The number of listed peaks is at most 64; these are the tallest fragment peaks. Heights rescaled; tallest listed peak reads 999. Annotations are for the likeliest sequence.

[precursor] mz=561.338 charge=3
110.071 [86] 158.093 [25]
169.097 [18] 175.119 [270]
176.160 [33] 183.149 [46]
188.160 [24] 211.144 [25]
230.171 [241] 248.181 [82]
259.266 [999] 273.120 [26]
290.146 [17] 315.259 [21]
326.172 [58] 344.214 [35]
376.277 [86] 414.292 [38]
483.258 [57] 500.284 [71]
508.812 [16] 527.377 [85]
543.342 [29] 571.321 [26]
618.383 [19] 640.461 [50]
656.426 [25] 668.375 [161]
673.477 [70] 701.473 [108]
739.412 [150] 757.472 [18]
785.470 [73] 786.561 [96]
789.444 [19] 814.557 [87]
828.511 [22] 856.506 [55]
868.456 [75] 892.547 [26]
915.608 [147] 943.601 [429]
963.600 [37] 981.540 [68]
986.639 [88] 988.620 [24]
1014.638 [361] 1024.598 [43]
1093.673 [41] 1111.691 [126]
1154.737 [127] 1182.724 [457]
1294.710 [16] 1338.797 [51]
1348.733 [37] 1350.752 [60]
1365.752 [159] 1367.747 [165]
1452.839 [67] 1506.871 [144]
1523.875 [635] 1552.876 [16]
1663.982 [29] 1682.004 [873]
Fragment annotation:
m/z 158.093: y(1)-NH3
m/z 175.119: y(1)
m/z 230.171: intact tag
m/z 273.120: y(2)-NH3
m/z 290.146: y(2)
m/z 326.172: internal-PID
m/z 344.214: b(1)
m/z 483.258: y(4)-NH3
m/z 500.284: y(4)
m/z 571.321: y(5)
m/z 668.375: y(6)
m/z 673.477: a(2)
m/z 701.473: b(2)
m/z 739.412: y(7)
m/z 786.561: a(3)
m/z 814.557: b(3)
m/z 868.456: y(8)
m/z 915.608: a(4)
m/z 943.601: b(4)
m/z 981.540: y(9)
m/z 986.639: a(5)
m/z 1014.638: b(5)
m/z 1093.673: b(6)-H2O
m/z 1111.691: b(6)
m/z 1154.737: a(7)
m/z 1182.724: b(7)
m/z 1338.797: y(10)
m/z 1682.004: precursor
Matches:
#1 (tmt)-NK(tmt)LEAPAPIDR (99%)
Modified residues: a TMT 6/10/11-plex tag on the N-terminus and a TMT 6/10/11-plex tag on K2; Formula: C69[13C]8H130N18[15N]2O21; Matched intensity: 57%; Protein match: Glutamine synthetase (glnA, P12425); Protein's organism: Bacillus subtilis; Observed mass: 1680.992 Da; Order not fixed by the main ion series: P8-I9

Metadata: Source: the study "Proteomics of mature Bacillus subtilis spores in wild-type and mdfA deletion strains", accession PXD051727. The material is from Bacillus subtilis PY79. Recorded for this sample: strain: PY79; material: mature spores; extract: high pH reversed-phase peptide fraction; fraction: 5. Protein cleavage by trypsin. Instrument | Orbitrap Fusion.